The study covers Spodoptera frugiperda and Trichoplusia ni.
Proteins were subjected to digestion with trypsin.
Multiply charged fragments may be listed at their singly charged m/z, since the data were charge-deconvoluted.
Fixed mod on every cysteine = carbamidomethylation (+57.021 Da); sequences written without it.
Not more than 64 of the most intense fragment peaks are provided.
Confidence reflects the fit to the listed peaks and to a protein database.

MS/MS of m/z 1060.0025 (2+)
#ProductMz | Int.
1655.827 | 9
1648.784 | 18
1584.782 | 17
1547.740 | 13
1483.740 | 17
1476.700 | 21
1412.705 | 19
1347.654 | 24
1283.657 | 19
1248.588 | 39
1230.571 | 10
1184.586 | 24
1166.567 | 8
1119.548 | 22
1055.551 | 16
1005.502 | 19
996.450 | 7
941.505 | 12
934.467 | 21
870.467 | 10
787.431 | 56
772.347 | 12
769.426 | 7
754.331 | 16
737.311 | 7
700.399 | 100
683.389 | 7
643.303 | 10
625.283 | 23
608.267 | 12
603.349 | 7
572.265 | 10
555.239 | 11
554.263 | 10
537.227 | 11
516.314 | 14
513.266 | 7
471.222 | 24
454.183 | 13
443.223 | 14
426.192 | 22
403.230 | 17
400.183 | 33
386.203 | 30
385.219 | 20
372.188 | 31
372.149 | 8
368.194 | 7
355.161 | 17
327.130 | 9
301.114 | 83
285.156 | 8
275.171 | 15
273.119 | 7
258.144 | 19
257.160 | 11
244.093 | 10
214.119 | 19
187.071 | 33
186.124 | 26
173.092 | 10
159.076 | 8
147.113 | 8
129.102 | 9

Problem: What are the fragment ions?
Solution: 700.399 is y6; 301.114 is b3; 787.431 is y7; 1248.588 is y11; 187.071 is b2; 400.183 is b4; 372.188 is a4; 386.203 is y3-NH3; 186.124 is internal NV-CO; 1184.586 is y11-CH4SO; 1347.654 is y12; 471.222 is b5; 1119.548 is y10; 934.467 is y8; 1476.700 is y13; 385.219 is y3-H2O; 1283.657 is y12-CH4SO; 1412.705 is y13-CH4SO; 1005.502 is y9; 258.144 is y2-NH3; 214.119 is internal NV; 1648.784 is y15; 1584.782 is y15-CH4SO; 1483.740 is y14-CH4SO; 403.230 is y3; 1055.551 is y10-CH4SO; 754.331 is b8-H2O; 275.171 is y2; 516.314 is y4; 443.223 is a5; 1547.740 is y14; 941.505 is y9-CH4SO; 772.347 is b8; 555.239 is b6-NH3; 257.160 is y2-H2O; 870.467 is y8-CH4SO; 572.265 is b6; 244.093 is internal EN; 1230.571 is y11-H2O; 643.303 is b7; 173.092 is internal AT; 1655.827 is y16-CH4SO; 129.102 is y1-H2O; 285.156 is internal NVA; 147.113 is y1; 159.076 is a2; 769.426 is y7-H2O; 273.119 is a3; 603.349 is y5

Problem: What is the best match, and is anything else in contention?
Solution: GENVATAEVENAM(ox)SPSLQQK
Probability correct: 0.99

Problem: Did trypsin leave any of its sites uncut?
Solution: It has none.